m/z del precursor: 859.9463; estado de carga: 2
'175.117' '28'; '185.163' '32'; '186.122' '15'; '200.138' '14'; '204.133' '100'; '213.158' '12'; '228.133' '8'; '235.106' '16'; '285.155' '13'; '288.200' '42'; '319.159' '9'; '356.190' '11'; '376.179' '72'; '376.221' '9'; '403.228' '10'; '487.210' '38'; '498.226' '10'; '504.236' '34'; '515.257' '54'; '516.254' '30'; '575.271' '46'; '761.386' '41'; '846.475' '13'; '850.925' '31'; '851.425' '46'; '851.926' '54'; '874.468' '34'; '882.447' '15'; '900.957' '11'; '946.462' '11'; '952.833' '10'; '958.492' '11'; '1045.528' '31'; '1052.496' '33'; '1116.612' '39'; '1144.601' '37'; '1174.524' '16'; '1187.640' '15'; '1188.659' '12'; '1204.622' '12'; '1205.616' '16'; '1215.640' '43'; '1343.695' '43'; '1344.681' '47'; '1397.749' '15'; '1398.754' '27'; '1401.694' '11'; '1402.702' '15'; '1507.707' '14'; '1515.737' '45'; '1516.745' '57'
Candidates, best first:
1. RVGSDFVLGNVAQGDGK: 0.99
Mass error: +1.9 ppm
Explained intensity: 72%
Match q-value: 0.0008
Order not shown by the fragments: R1-D5, F6-V7, G9-N10, G16-K17
Peaks accounted for:
| m/z | ion |
|---|---|
| 204.133 | y2 |
| 376.179 | y4 |
| 1516.745 | b15 13C |
| 515.257 | b5 |
| 851.926 | precursor-NH3++ 13C |
| 851.425 | precursor-NH3++ |
| 575.271 | y6 |
| 1515.737 | b15 |
| 1215.640 | b12 |
| 1343.695 | b13 |
| 761.386 | b7 |
| 1116.612 | a11 |
| 487.210 | y5-NH3 |
| 1144.601 | b11 |
| 874.468 | b8 |
| 504.236 | y5 |
| 185.163 | int. VL-CO |
| 1045.528 | b10 |
| 850.925 | precursor-H2O++ |
| 1205.616 | y12 13C |
| 186.122 | y2-H2O |
| 1187.640 | a12 |
| 846.475 | a8 |
| 285.155 | int. LGN |
| 213.158 | int. VL |
| 1204.622 | y12 |
| 356.190 | int. VAQG |
| 958.492 | y10 |
| 498.226 | b5-NH3 |
| 319.159 | y3 |

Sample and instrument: Protease: trypsin. Instrument = Q Exactive.